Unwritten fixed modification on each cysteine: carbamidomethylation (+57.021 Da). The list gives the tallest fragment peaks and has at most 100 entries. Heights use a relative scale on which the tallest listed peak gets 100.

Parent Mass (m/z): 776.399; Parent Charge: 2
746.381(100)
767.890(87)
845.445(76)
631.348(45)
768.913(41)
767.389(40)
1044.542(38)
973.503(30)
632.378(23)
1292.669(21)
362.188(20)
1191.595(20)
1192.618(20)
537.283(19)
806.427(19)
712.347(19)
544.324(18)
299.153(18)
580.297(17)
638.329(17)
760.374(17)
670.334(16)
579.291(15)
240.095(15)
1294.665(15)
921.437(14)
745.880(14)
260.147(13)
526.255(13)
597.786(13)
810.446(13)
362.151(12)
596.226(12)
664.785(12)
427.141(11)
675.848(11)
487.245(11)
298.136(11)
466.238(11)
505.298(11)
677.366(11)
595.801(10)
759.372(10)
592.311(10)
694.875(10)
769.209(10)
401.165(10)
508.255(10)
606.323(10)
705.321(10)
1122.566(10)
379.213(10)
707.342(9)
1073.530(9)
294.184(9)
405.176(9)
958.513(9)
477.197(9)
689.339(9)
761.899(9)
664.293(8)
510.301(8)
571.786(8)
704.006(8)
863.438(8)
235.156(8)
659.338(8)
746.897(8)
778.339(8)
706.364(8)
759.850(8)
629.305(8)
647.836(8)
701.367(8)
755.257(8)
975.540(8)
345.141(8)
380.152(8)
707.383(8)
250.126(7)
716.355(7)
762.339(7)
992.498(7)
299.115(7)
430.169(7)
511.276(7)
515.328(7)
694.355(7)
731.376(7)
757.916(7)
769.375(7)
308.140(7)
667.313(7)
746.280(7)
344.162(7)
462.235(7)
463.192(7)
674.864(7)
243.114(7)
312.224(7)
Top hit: KMTFAQVDSIAQGR
ID confidence: very strong, 99%
Chemical formula: C66H110N20O21S; Monoisotopic mass: 1550.7875 Da; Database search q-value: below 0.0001; Precursor neutral mass: 1550.783 Da; Stretches of unproven order: I10-A11, Q12-G13
Fragment ions: 243.114 b2-NH3, 260.147 b2, 344.162 b3-NH3, 508.255 b4, 544.324 y5, 579.291 b5, 631.348 y6, 638.329 y12-NH3²⁺, 689.339 b13²⁺, 707.342 b6, 712.347 y13²⁺, 746.381 y7, 767.389 prec-H2O²⁺, 767.890 prec-NH3²⁺, 806.427 b7, 845.445 y8, 921.437 b8, 973.503 y9, 1044.542 y10, 1191.595 y11, 1192.618 b11, 1292.669 y12

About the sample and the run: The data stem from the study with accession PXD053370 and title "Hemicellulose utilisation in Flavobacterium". The biological material was derived from Flavobacterium sp. F52. Sample details: strain: DSM2064 (UW101); material: whole cells; medium: minimal A medium with xyloglucan. Proteolytic enzyme: trypsin. These spectra were measured on Orbitrap Fusion.